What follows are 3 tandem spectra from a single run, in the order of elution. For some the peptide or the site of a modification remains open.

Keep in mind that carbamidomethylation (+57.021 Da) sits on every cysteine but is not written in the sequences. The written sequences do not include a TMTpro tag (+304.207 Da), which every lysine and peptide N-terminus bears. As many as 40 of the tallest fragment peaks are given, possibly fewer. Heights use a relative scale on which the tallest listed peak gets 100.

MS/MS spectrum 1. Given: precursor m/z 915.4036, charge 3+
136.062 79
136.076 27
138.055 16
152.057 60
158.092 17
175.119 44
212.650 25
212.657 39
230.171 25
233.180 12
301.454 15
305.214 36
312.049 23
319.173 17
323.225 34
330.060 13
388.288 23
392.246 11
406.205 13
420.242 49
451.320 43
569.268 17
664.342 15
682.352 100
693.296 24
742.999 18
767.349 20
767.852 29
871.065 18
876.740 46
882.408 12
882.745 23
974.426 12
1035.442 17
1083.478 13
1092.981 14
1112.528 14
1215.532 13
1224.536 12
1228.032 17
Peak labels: 175.119 [y1], 319.173 [y3], 406.205 [y4], 569.268 [y5], 682.352 [y6], 420.242 [b1], 1112.528 [b8], 158.092 [y1-NH3], 664.342 [y6-H2O], 767.349 [y14-H3PO4 2+], 392.246 [a1], 882.408 [p-H3PO4 3+], 136.076 [immonium Y], 305.214 [cleaved tag], 767.852 [y14-H3PO4 2+ 13C], 882.745 [p-H3PO4 3+ 13C]
Match: DGYGGSRDSYSSSRS[Phospho]DLYSSGR at M+1
How sure: doubtful, 20%
Also possible: DGYGGSRDS[Phospho]YSSSRSDLYSSGR at M+1 [doubtful, 20%]; DGYGGSRDSYSS[Phospho]SRSDLYSSGR at M+1 [doubtful, 15%]; DGYGGSRDSYSSS[Phospho]RSDLYSSGR at M+1 [doubtful, 15%]

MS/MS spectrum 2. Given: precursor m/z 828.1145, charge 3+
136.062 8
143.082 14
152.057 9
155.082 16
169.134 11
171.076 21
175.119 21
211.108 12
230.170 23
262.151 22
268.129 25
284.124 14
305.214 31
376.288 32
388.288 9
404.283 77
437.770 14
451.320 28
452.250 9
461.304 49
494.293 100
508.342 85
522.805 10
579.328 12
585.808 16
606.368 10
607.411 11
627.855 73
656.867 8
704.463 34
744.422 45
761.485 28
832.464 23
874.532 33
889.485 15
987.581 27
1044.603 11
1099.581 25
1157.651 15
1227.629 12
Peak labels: 451.320 [y1], 508.342 [y2], 607.411 [y3], 704.463 [y4], 761.485 [y5], 404.283 [b1], 461.304 [b2], 376.288 [a1], 305.214 [cleaved tag]
Match: VGPPGPS[Phospho]GNAGPPGPPGPVGK at M+1
How sure: fairly confident, 90%

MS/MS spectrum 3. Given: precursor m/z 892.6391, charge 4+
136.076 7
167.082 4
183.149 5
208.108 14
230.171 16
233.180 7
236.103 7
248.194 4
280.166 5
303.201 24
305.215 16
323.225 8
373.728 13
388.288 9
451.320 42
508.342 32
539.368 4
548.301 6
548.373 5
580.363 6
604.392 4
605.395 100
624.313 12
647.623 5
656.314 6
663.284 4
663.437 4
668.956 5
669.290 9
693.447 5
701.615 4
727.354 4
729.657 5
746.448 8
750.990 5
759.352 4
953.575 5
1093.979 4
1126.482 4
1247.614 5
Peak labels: 451.320 [y1], 508.342 [y2], 605.395 [y3], 303.201 [y3 2+], 746.448 [b4], 373.728 [b4 2+], 656.314 [b9 2+], 701.615 [b15 3+], 1247.614 [b9-CH4SO], 759.352 [b11-H3PO4 2+], 136.076 [immonium Y], 305.215 [cleaved tag]
Match: GRLDSSEM[Oxidation]DHS[Phospho]ENEDYTMSS[Phospho]PLPGK at M+1
How sure: doubtful, 35%
Also possible: GRLDSSEM[Oxidation]DHSENEDYTMS[Phospho]S[Phospho]PLPGK at M+1 [doubtful, 10%]; GRLDSSEM[Oxidation]DHS[Phospho]ENEDYTMS[Phospho]SPLPGK at M+1 [doubtful, 10%]; GRLDSSEM[Oxidation]DHSENEDYT[Phospho]MSS[Phospho]PLPGK at M+1 [doubtful, 5%]

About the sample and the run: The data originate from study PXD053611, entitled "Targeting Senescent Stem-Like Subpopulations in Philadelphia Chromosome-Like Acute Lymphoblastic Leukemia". This sample is of Mus musculus origin. Recorded for this sample: run type: fraction series; material: leukemia cells from xenograft; health: CRLF2-rearranged Ph-like B-cell acute lymphoblastic leukemia; treatment: ruxolitinib in vivo; extract: TiO2 phosphopeptide enrichment; mixed channels: ruxolitinib 0, 3, 7, 28, 56 days in two xenograft models; fraction: 13. Proteins were cut into peptides with trypsin. Instrument: Q Exactive HF; fragmentation: HCD.